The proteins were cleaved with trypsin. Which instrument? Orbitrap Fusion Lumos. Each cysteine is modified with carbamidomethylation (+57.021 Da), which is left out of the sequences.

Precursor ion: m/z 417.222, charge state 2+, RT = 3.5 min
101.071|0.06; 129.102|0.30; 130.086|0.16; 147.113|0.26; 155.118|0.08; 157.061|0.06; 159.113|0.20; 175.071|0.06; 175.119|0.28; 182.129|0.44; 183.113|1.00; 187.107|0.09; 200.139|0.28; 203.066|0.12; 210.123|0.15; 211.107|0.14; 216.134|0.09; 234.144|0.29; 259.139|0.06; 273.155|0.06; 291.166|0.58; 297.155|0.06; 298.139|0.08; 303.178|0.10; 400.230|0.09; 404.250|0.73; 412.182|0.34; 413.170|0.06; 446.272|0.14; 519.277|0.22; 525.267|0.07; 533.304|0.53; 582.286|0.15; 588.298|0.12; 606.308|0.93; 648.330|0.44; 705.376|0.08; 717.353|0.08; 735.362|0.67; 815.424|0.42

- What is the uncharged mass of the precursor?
  That works out to 832.429 Da: (m/z − 1.00728) × 2.

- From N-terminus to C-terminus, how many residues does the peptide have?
  The peptide has 8 residues.

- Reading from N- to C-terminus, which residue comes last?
  Lysine (K)

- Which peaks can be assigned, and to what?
  101.07 (a1+), 129.10 (y1-H2O+), 130.09 (y1-NH3+), 147.11 (y1+), 159.11 (int(VS-CO)), 175.07 (int(SD-CO)), 187.11 (int(VS)), 200.14 (a2+), 203.07 (int(SD)), 210.12 (b2-H2O+), 211.11 (b2-NH3+), 216.13 (y2-H2O+), 234.14 (y2+), 273.16 (y3-H2O+), 291.17 (y3+), 297.16 (b3-H2O+), 298.14 (b3-NH3+), 404.25 (y4+), 412.18 (b4-H2O+), 413.17 (b4-NH3+), 519.28 (y5+), 525.27 (b5-H2O+), 582.29 (b6-H2O+), 588.30 (y6-H2O+), 606.31 (y6+), 705.38 (y7+)

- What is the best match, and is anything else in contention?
  QVSDLGSK
Confidence in the match: 99%

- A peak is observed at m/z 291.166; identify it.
  m/z 291.166 is labelled y3+, which refers to the last 3 residues (GSK), charge 1+.

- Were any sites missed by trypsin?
  The peptide contains none.

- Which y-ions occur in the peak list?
  y1, y2, y3, y4, y5, y6 and y7.